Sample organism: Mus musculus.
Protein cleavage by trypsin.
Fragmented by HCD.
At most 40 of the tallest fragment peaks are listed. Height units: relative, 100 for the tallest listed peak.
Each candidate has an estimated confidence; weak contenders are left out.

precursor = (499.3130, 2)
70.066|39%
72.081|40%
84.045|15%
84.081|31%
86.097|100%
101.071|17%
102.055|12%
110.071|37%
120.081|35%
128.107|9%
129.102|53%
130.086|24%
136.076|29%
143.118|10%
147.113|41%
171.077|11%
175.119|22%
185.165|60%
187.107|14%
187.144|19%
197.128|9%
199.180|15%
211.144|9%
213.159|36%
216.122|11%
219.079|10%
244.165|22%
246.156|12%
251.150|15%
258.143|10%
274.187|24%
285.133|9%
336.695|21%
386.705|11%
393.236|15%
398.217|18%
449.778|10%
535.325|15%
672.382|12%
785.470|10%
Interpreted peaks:
- V immonium, 72.081
- Q-NH3 immonium, 84.045
- K-NH3 immonium, 84.081
- L/I immonium, 86.097
- Q immonium, 101.071
- H immonium, 110.071
- F immonium, 120.081
- y1-H2O, 129.102
- y1-NH3, 130.086
- y1, 147.113
- a2, 185.165
- b2, 213.159
- int(LH), 251.150
- y2-NH3, 258.143
- int(HF), 285.133
- y5++, 336.695
- y6++, 393.236
- int(LHF), 398.217
- y7++, 449.778
- y4, 535.325
- y5, 672.382
- y6, 785.470
Likeliest peptide: VLLHFIQK - confident
Monoisotopic mass: 996.6120 Da
Mass error: -0.6 ppm